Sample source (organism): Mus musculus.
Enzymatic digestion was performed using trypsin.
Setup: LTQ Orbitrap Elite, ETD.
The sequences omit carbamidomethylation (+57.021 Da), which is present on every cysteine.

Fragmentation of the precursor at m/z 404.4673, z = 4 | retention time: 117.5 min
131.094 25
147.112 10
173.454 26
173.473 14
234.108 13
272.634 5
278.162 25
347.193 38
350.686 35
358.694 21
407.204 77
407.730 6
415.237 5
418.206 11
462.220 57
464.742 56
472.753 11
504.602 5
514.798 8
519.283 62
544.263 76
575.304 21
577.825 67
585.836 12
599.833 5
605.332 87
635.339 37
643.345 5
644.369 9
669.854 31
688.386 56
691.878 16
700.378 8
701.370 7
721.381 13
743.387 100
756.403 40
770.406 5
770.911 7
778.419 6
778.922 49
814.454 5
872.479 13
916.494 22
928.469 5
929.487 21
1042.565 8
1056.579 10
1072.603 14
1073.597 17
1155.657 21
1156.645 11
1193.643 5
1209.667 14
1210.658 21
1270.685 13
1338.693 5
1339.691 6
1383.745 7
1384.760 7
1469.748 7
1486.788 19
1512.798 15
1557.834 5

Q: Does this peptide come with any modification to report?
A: No modifications to list.

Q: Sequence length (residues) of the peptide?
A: A total of 13 residues.

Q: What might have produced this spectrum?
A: SEIDLLDIRHEFK
How sure: confident, 99%

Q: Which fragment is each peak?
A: 743.387 c12²⁺ | 605.332 c10²⁺ | 407.204 z3 | 544.263 z4 | 577.825 z9²⁺ | 462.220 c4 | 464.742 z7²⁺ | 688.386 c6 | 756.403 z12²⁺ | 347.193 c3 | 635.339 z10²⁺ | 350.686 z5²⁺ | 669.854 c11²⁺ | 131.094 z1 | 278.162 z2 | 916.494 c8 | 575.304 c5 | 1155.657 z9+H | 929.487 z7+H | 1073.597 c9 M+1 | 691.878 z11²⁺ | 1512.798 z12+H | 1209.667 c10 | 1072.603 c9 | 234.108 c2 | 1270.685 z10+H | 147.112 y1 | 1042.565 z8+H | 701.370 z5+H | 1339.691 c11 M+1 | 1338.693 c11 | 928.469 z7 | 272.634 z4²⁺ | 814.454 z6+H | 504.602 z12³⁺

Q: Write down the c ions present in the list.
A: c2, c3, c4, c5, c6, c8, c9, c10, c11 and c12.

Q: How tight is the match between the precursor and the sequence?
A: Expected m/z 404.4676; deviation -0.8 ppm.

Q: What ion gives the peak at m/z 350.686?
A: m/z: 350.686 | Ion: z5²⁺ | Description: the last 5 residues (RHEFK), charge 2+

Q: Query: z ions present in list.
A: z1, z2, z3, z4, z5, z7, z9, z10, z11 and z12.